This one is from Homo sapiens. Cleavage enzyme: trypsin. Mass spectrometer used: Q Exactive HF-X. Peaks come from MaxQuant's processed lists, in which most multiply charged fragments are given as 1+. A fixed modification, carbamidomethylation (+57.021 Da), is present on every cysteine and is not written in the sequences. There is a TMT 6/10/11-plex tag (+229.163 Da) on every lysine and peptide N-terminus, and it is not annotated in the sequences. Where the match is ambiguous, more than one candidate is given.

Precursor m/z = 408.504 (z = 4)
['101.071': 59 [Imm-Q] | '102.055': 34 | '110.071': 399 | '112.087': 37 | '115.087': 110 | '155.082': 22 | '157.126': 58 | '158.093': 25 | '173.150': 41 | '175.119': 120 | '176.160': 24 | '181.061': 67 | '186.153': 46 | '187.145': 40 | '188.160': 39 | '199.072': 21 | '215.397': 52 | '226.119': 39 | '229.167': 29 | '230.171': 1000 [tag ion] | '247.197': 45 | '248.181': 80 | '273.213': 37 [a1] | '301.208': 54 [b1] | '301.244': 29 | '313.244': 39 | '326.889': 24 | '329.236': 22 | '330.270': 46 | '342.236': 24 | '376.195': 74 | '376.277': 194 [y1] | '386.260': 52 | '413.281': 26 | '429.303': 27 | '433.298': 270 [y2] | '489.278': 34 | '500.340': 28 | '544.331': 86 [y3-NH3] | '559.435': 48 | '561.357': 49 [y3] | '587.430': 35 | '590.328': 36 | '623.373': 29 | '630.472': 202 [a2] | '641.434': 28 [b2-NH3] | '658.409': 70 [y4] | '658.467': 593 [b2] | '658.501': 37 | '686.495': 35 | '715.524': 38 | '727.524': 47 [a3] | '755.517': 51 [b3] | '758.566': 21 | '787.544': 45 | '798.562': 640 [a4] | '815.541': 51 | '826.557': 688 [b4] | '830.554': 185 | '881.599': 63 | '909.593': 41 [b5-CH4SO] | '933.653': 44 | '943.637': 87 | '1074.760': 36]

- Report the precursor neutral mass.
  The neutral mass is 1629.987 Da, from (m/z − 1.00728) × 4.

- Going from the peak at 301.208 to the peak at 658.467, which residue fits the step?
  For a gap of 357.259, the match is lysine (K) with a TMT 6/10/11-plex tag, with residue mass 357.258.

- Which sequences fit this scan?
  AKPAM[+15.9949]PQGK, probability 99%

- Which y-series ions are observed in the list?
  y1, y2, y3 and y4.

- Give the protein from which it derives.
  Isoform 2 of ATP-citrate synthase (ACLY, P53396-2), residues 470 to 478 (other genes whose proteins hold it: 1).